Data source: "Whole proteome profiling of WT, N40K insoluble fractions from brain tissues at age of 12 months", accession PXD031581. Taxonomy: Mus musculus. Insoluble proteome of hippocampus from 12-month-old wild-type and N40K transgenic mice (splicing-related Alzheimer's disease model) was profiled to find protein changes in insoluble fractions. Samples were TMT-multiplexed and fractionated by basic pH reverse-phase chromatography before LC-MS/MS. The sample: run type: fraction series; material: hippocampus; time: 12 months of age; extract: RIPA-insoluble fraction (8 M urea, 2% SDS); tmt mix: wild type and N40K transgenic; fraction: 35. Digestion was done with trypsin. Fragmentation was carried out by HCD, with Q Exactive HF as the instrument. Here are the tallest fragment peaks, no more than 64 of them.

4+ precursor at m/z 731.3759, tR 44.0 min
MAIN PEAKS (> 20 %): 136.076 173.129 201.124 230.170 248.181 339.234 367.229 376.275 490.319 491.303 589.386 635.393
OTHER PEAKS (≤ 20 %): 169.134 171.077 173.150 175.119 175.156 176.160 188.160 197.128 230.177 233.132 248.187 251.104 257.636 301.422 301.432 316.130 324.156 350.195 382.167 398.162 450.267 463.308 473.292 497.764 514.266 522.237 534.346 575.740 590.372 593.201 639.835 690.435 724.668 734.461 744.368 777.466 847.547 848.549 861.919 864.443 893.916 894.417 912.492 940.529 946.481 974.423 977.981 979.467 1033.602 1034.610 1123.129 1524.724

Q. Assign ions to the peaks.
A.
- 136.076: Y immonium
- 169.134: int. PV-CO
- 173.129: int. TV-CO
- 197.128: int. PV
- 201.124: int. TV
- 230.170: whole tag
- 251.104: int. YS
- 257.636: b2++
- 324.156: int. PPE
- 339.234: a1
- 367.229: b1
- 376.275: y1
- 450.267: b2-CH4SO
- 473.292: y2-NH3
- 490.319: y2
- 514.266: b2
- 522.237: b7++
- 589.386: y3
- 690.435: y4
- 777.466: y5
- 864.443: b6-CH4SO
- 893.916: b13++
- 894.417: b13++ isotope
- 940.529: y6
- 979.467: b7-CH4SO

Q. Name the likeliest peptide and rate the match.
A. (tmt)-HM(ox)LGEDDYTRPPEPVYSTVNK(tmt)
Estimated probability: 99%

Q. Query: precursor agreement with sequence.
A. Referenced to the computed m/z of 731.3732, the error is +3.8 ppm.

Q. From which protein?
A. Disks large homolog 2 (Dlg2, Q91XM9), residues 333 to 353.

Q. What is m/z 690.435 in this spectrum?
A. At m/z 690.435 the ion is y4, which denotes the last 4 residues (TVNK), charge 1+.